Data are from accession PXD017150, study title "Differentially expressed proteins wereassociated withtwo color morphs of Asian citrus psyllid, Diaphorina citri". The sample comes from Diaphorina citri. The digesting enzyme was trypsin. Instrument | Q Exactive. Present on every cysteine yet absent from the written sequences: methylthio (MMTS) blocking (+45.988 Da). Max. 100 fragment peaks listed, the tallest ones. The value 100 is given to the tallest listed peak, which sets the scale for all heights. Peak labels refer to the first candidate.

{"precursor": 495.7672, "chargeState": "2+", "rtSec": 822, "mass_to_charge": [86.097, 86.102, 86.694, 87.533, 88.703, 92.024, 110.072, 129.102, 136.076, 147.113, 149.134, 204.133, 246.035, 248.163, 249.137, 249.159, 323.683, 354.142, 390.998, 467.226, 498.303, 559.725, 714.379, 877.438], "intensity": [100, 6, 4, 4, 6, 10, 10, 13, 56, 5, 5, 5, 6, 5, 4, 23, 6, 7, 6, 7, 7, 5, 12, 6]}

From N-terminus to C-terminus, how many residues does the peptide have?
The peptide is 8 residues long.

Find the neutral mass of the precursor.
Computed: 989.520 Da. Method: (m/z − 1.00728) × 2.

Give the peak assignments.
147.11 = y1 +K, 248.16 = y2 +T, 498.30 = y4 +HI, 714.38 = y6 +TD, 877.44 = y7 +Y, 129.10 = y1-H2O, 249.16 = a2, 354.14 = internal TDH, 467.23 = internal TDHI, 86.10 = immonium L/I, 110.07 = immonium H, 136.08 = immonium Y

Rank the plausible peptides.
IYTDHITK
Estimated probability: 99%
Lower-ranked matches: -

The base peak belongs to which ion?
It is immonium L/I at m/z 86.097: the immonium ion of leucine or isoleucine.

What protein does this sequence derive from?
Uncharacterized protein LOC103521603 (LOC103521603, A0A1S3DN85), residues 49 to 56 (shared; other genes: 1).